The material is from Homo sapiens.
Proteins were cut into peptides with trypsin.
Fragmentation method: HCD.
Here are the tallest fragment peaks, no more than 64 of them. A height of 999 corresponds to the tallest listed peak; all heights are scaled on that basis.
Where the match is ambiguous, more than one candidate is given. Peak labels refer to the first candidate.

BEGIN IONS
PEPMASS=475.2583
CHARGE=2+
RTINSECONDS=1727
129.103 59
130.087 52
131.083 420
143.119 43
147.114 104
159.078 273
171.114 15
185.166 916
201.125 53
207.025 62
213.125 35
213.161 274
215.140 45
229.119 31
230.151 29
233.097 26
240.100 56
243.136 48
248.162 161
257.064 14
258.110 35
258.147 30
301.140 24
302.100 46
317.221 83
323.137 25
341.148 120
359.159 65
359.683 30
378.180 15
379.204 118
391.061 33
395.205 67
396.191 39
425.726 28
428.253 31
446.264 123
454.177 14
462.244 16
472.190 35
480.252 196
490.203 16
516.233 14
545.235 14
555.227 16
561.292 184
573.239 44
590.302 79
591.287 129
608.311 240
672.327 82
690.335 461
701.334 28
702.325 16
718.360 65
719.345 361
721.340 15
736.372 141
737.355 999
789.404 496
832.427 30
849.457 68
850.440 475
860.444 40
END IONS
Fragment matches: y1 = 147.114, y2 = 248.162, y3 = 379.204, y4 = 480.252, y5 = 608.311, y6 = 737.355, y7 = 850.440, y7^2+ = 425.726, b2 = 213.161, y1-H2O = 129.103, y1-NH3 = 130.087, y2-H2O = 230.151, y4-H2O = 462.244, y5-H2O = 590.302, y5-NH3 = 591.287, y6-H2O = 719.345, y7-H2O = 832.427, a2 = 185.166, internal-LQ[Deamidated]-CO = 215.140, internal-TM = 233.097, internal-LQ[Deamidated] = 243.136, internal-Q[Deamidated]Q = 258.110, internal-Q[Deamidated]QT-H2O = 341.148, internal-Q[Deamidated]QT = 359.159, internal-Q[Deamidated]QTM = 490.203
Sequence: VLQ[Deamidated]QTMTK, 99%
Modified residues: deamidation on Q3
Molecular formula: C40H72N10O14S
Calculated mass: 948.4950 Da
Error: +7.4 ppm
Protein match: Mitochondrial genome maintenance exonuclease 1 (MGME1, Q9BQP7)